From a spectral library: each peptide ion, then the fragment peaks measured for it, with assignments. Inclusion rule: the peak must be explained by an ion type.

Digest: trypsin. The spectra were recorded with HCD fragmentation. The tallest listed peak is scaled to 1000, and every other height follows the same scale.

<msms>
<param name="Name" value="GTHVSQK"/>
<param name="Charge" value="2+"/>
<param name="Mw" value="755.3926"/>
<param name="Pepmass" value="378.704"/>
<peaks>
<Peak mz="101.07" intensity="92" ion="immonium Q"/>
<Peak mz="110.07" intensity="1000" ion="immonium H"/>
<Peak mz="129.10" intensity="841" ion="y(1)-18"/>
<Peak mz="130.09" intensity="339" ion="y(1)-17"/>
<Peak mz="131.08" intensity="172" ion="a(2)"/>
<Peak mz="141.07" intensity="35" ion="b(2)-18"/>
<Peak mz="147.11" intensity="370" ion="y(1)"/>
<Peak mz="159.08" intensity="78" ion="b(2)"/>
<Peak mz="209.14" intensity="176" ion="int HV-28"/>
<Peak mz="216.10" intensity="77" ion="int SQ"/>
<Peak mz="237.13" intensity="257" ion="int HV"/>
<Peak mz="239.11" intensity="47" ion="int TH"/>
<Peak mz="257.16" intensity="62" ion="y(2)-18"/>
<Peak mz="258.15" intensity="112" ion="y(2)-17"/>
<Peak mz="268.14" intensity="35" ion="a(3)"/>
<Peak mz="275.17" intensity="57" ion="y(2)"/>
<Peak mz="278.12" intensity="155" ion="b(3)-18"/>
<Peak mz="291.16" intensity="94" ion="y(5)-17(2+)"/>
<Peak mz="296.14" intensity="475" ion="b(3)"/>
<Peak mz="299.67" intensity="654" ion="y(5)(2+)"/>
<Peak mz="306.16" intensity="47" ion="int HVS-18"/>
<Peak mz="324.17" intensity="73" ion="int HVS"/>
<Peak mz="341.19" intensity="60" ion="y(6)-18(2+)"/>
<Peak mz="350.19" intensity="91" ion="y(6)(2+)"/>
<Peak mz="362.20" intensity="357" ion="y(3)"/>
<Peak mz="367.21" intensity="80" ion="a(4)"/>
<Peak mz="369.70" intensity="46" ion="precursor-18(2+)"/>
<Peak mz="395.20" intensity="163" ion="b(4)"/>
<Peak mz="443.26" intensity="36" ion="y(4)-18"/>
<Peak mz="452.23" intensity="46" ion="int HVSQ"/>
<Peak mz="461.27" intensity="295" ion="y(4)"/>
<Peak mz="464.23" intensity="89" ion="b(5)-18"/>
<Peak mz="482.24" intensity="100" ion="b(5)"/>
<Peak mz="598.33" intensity="153" ion="y(5)"/>
</peaks>
</msms>
Certainty: 99%

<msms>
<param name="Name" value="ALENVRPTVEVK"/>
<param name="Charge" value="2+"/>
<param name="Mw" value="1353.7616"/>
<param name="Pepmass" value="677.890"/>
<peaks>
<Peak mz="102.06" intensity="115" ion="immonium E"/>
<Peak mz="129.10" intensity="309" ion="y(1)-18"/>
<Peak mz="130.09" intensity="291" ion="y(1)-17"/>
<Peak mz="147.11" intensity="445" ion="y(1)"/>
<Peak mz="157.13" intensity="316" ion="a(2)"/>
<Peak mz="173.13" intensity="52" ion="int TV-28"/>
<Peak mz="185.13" intensity="153" ion="b(2)"/>
<Peak mz="201.12" intensity="43" ion="int TV"/>
<Peak mz="215.14" intensity="40" ion="int LE-28"/>
<Peak mz="228.17" intensity="44" ion="y(2)-18"/>
<Peak mz="229.12" intensity="30" ion="int VE"/>
<Peak mz="243.13" intensity="64" ion="int LE"/>
<Peak mz="246.18" intensity="297" ion="y(2)"/>
<Peak mz="314.17" intensity="59" ion="b(3)"/>
<Peak mz="357.21" intensity="65" ion="y(3)-18"/>
<Peak mz="375.22" intensity="33" ion="y(3)"/>
<Peak mz="427.22" intensity="32" ion="int PTVE"/>
<Peak mz="521.31" intensity="30" ion="y(9)(2+)"/>
<Peak mz="555.30" intensity="28" ion="b(10)(2+)"/>
<Peak mz="585.83" intensity="44" ion="y(10)(2+)"/>
<Peak mz="642.37" intensity="44" ion="y(11)(2+)"/>
<Peak mz="668.88" intensity="38" ion="precursor-18(2+)"/>
<Peak mz="672.40" intensity="54" ion="y(6)"/>
<Peak mz="683.38" intensity="101" ion="b(6)"/>
<Peak mz="811.47" intensity="27" ion="y(7)-17"/>
<Peak mz="828.50" intensity="55" ion="y(7)"/>
<Peak mz="881.49" intensity="59" ion="b(8)"/>
<Peak mz="927.56" intensity="30" ion="y(8)"/>
<Peak mz="952.56" intensity="122" ion="a(9)"/>
<Peak mz="980.55" intensity="157" ion="b(9)"/>
<Peak mz="1041.61" intensity="89" ion="y(9)"/>
<Peak mz="1081.60" intensity="248" ion="a(10)"/>
<Peak mz="1109.60" intensity="1000" ion="b(10)"/>
<Peak mz="1170.65" intensity="171" ion="y(10)"/>
<Peak mz="1180.67" intensity="127" ion="a(11)"/>
<Peak mz="1208.66" intensity="204" ion="b(11)"/>
</peaks>
</msms>
Certainty: 99%